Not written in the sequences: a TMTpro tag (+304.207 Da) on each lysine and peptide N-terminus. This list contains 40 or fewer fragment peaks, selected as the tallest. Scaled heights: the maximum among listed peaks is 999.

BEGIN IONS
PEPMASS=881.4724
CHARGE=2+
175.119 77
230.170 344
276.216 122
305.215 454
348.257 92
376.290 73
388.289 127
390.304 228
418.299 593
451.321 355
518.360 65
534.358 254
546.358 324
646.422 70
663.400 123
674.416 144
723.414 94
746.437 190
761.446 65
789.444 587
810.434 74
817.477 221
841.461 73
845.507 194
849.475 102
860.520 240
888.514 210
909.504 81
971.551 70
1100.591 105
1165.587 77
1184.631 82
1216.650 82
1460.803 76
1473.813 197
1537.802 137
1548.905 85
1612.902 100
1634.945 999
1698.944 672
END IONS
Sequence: LQQDVM[+15.9949]EM[+15.9949]K (firm)
Modified residues: oxidation on M6 and oxidation on M8
Chemical formula: C62[13C]14H130N14[15N]4O24S2
Calculated monoisotopic mass: 1760.9298 Da
Mass error: +0.3 ppm
Intensity explained: 50%
Observed mass: 1760.930 Da
Order not shown by the fragments: M6-M8
Peak labels: {"305.215": "tag ion", "390.304": "a1", "418.299": "b1", "451.321": "y1", "518.360": "a2", "534.358": "y2-CH4SO", "546.358": "b2", "646.422": "a3", "663.400": "y3-CH4SO", "674.416": "b3", "761.446": "a4", "789.444": "b4", "810.434": "y4-CH4SO", "849.475": "precursor-CH4SO(2+)", "860.520": "a5", "888.514": "b5", "909.504": "y5-CH4SO", "971.551": "b6-CH4SO", "1100.591": "b7-CH4SO"}

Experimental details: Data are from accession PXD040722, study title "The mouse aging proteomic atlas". Taxonomy: Mus musculus. For digestion, trypsin was used. The instrument used was Orbitrap Fusion Lumos.